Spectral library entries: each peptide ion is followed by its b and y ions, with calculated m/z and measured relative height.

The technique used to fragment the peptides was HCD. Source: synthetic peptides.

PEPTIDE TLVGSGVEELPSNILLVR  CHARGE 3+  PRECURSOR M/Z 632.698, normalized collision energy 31
911.567  100 y8
456.287  39 y8++
500.355  27 y4
814.515  23 y7
215.139  20 b2
727.482  14 y6
872.436  12 b9
387.271  10 y3
175.119  8 y1
613.440  8 y5
274.187  5 y2
614.351  5 b7
985.520  5 b10
1024.651  5 y9
743.393  4 b8
314.207  3 b3
1153.694  3 y10
1282.737  3 y11
512.829  1 y9++
515.282  1 b6

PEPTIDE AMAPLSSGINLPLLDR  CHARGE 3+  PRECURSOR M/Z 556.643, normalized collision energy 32
613.367  100 y5
307.187  28 y5++
203.085  27 b2
175.119  16 y1
516.314  13 y4
403.230  12 y3
840.494  11 y7
274.122  7 b3
726.451  7 y6
1184.663  7 y11
290.146  4 y2
371.175  2 b4
484.259  2 b5
697.904  2 y13++
828.428  2 b9
942.471  2 b10
953.578  2 y8
363.729  1 y6++
733.422  1 y14++
1097.631  1 y10

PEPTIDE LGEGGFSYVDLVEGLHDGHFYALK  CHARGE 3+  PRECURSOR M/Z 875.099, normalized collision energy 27
1032.015  100 y18++
1162.571  58 y21++
906.968  53 y16++
988.499  50 y17++
171.113  39 b2
857.433  39 y15++
1134.060  31 y20++
1255.603  31 y23++
1105.549  30 y19++
300.155  23 b3
799.920  17 y14++
1087.532  15 y9
1257.637  13 y11
561.267  11 b6
835.446  11 y7
950.473  11 y8
1386.680  11 y12
544.270  10 y9++
629.322  10 y11++
147.113  9 y1
331.234  9 y3
357.177  9 b4
837.412  9 b16++
1227.092  9 y22++
693.844  8 y12++
743.378  8 y13++
494.297  7 y4
260.197  5 y2
414.198  5 b5
641.366  5 y5
1485.749  5 y13
648.299  4 b7
1025.457  4 b10
1182.550  4 b22++
778.425  3 y6
910.430  3 b9
1237.610  3 b12
1713.859  3 y15
894.926  2 b17++
991.966  2 b19++
1138.542  2 b11
1200.616  2 y10
1239.092  2 b23++
1598.833  2 y14
1147.032  1 b21++
1366.652  1 b13
1812.928  1 y16

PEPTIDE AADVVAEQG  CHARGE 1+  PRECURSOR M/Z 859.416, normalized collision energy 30
357.177  100 b4
258.108  64 b3
456.245  51 b5
527.282  31 b6
204.098  24 y2
656.325  15 b7
503.246  7 y5
333.140  6 y3
404.178  6 y4
143.081  5 b2

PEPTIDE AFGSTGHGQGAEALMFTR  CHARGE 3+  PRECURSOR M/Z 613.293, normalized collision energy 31
810.383  100 y16++
554.276  37 y4
738.397  28 y6
1180.578  26 y11
219.113  21 b2
423.235  21 y3
667.360  21 y5
995.498  17 y9
867.439  15 y7
659.322  13 y12++
781.873  10 y15++
175.119  8 y1
687.833  7 y13++
883.918  7 y17++
1123.556  7 y10
1171.513  7 b13
276.167  5 y2
550.741  5 b12++
1100.476  5 b12
276.134  4 b3
938.476  4 y8
971.433  4 b11
843.374  3 b9
900.396  2 b10

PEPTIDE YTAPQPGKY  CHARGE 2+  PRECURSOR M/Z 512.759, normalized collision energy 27
464.250  100 y4
689.362  53 y6
760.399  49 y7
265.118  43 b2
345.184  42 y6++
380.703  25 y7++
861.446  17 y8
182.081  11 y1
310.176  7 y2
561.267  6 b5
367.198  4 y3
336.155  3 b3
592.309  3 y5
843.436  2 b8
422.222  1 b8++
433.208  1 b4
715.341  1 b7

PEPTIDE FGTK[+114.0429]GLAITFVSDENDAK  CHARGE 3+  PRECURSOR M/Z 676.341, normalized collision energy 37
778.321  100 y7
789.425  50 b7
877.390  45 y8
576.262  25 y5
691.289  25 y6
218.150  22 y2
447.220  22 y4
718.388  19 b6
147.113  18 y1
1024.458  18 y9
333.177  16 y3
902.509  13 b8
1125.506  11 y10
548.283  8 b4
205.097  7 b2
1003.557  6 b9
502.282  5 b9++
605.304  4 b5
1150.625  3 b10
625.351  2 b11++
395.216  1 b7++

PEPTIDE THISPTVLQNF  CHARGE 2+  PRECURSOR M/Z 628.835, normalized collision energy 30
736.399  100 b7
280.129  49 y2
849.483  45 b8
439.230  36 b4
977.541  34 b9
239.114  27 b2
352.198  26 b3
637.330  25 b6
166.086  24 y1
408.188  15 y3
425.245  15 b8++
368.703  8 b7++
1091.584  5 b10
546.296  4 b10++

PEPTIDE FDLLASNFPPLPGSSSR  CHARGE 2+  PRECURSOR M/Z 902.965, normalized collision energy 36
897.479  100 y9
590.289  49 y6
376.187  23 b3
263.103  22 b2
1245.622  21 y12
800.426  17 y8
1044.547  16 y10
1316.659  16 y13
1158.590  10 y11
175.119  6 y1
449.243  5 y9++
703.373  3 y7
262.151  2 y2
349.183  2 y3
436.215  2 y4
489.271  2 b4
493.237  2 y5
560.308  2 b5
908.451  2 b8
1429.743  2 y14
761.383  1 b7